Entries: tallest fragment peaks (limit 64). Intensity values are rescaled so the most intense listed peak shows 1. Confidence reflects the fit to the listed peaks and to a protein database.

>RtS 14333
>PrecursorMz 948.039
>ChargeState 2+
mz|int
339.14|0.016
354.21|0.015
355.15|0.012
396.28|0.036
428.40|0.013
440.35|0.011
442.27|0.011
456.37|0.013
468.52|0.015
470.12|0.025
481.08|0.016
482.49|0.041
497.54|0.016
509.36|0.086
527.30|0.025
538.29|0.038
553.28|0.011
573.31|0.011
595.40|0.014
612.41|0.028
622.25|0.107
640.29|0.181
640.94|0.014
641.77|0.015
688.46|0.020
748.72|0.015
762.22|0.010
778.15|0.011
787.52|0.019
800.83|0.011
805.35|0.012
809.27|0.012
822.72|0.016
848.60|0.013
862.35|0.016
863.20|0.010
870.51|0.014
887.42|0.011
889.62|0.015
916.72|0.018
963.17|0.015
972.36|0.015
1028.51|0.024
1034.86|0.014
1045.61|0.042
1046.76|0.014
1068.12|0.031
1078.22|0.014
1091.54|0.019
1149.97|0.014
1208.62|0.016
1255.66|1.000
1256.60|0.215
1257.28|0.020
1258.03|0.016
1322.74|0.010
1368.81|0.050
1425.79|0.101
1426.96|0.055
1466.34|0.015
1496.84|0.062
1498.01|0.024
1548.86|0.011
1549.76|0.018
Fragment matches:
1255.66 → y11
1256.60 → y11 isotope
640.29 → b7
622.25 → b7-H2O
1425.79 → y13
509.36 → b6-H2O
1496.84 → y14
1426.96 → y13 isotope
1368.81 → y12
1045.61 → y9
612.41 → a7
527.30 → b6
1028.51 → y9-NH3
1498.01 → y14 isotope
688.46 → y6
1046.76 → y9 isotope
Top candidate: LGDLAGLPIEEVDLLSLK
ID confidence: 99%
Mods: none
Elemental formula: C86H147N19O28
Theoretical neutral mass: 1894.0663 Da
Intensity explained: 72%
Bonds covered: 6 of 17
Measured neutral mass: 1894.063 Da
Order taken from the database: L1-L4, P8-I9, E10-V12, D13-K18

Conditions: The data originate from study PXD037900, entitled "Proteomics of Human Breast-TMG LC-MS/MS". Sample conditions: organism: Homo sapiens; material: decellularized breast tissue extracellular matrix; method: nanoLC-MS/MS, LTQ-Orbitrap Elite. The protein sample was treated with trypsin for digestion. MS/MS fragmentation: CID. Low-resolution MS/MS; allow 0.5 m/z on fragment masses.